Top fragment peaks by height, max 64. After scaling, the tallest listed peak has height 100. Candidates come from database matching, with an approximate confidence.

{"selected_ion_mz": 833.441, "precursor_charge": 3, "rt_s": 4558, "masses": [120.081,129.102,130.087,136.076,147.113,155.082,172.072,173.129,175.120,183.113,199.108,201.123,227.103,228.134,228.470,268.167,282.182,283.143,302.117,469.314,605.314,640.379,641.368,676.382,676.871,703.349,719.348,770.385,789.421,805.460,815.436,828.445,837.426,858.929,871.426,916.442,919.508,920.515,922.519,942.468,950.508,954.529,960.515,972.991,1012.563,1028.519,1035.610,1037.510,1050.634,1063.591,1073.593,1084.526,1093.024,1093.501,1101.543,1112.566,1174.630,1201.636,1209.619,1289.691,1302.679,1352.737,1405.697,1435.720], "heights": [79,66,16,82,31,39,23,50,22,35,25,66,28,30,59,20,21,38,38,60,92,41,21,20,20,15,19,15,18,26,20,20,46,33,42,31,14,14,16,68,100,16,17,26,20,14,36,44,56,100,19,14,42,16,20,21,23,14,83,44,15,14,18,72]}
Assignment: GFRFESILIPEPGIATEELHSR
Estimated probability: 0.90
Other contenders: nothing close
Elemental formula: C113H176N30O34
Theoretical neutral mass: 2497.2965 Da
Protein: Zinc finger protein 624 (ZNF624, Q9P2J8)
Residues: 202-223
Organism: Homo sapiens
Neutral mass: 2497.301 Da
Peak annotations:
- 120.081: immonium F
- 175.120: y1+
- 268.167: internal PGI
- 605.314: y11++
- 770.385: y6+
- 837.426: b7+
- 871.426: y7+
- 922.519: a8+
- 942.468: y8+
- 950.508: b8+
- 1063.591: b9+
- 1112.566: y10+
- 1209.619: y11+
- 1289.691: b11+
- 1435.720: y13+

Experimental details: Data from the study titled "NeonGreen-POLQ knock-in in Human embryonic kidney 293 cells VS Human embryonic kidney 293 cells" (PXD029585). The sample was sourced from Homo sapiens. Pull-down of endogenously NeonGreen-tagged DNA polymerase theta (Polθ) from nuclear extracts of HEK-293T knock-in cells to identify its binding partners, compared with the same beads incubated in extracts of untagged parental HEK cells. The study addresses how Polθ repairs DNA double-strand breaks in mitosis and interacts with homologous recombination proteins; three independent experiments were analysed. The sample: strain: HEK-293T; material: nuclear extract; extract: mNeonGreen-Trap immunoprecipitation. Proteins were proteolysed with trypsin. Spectra were acquired by HCD fragmentation; the instrument was Orbitrap Exploris 480.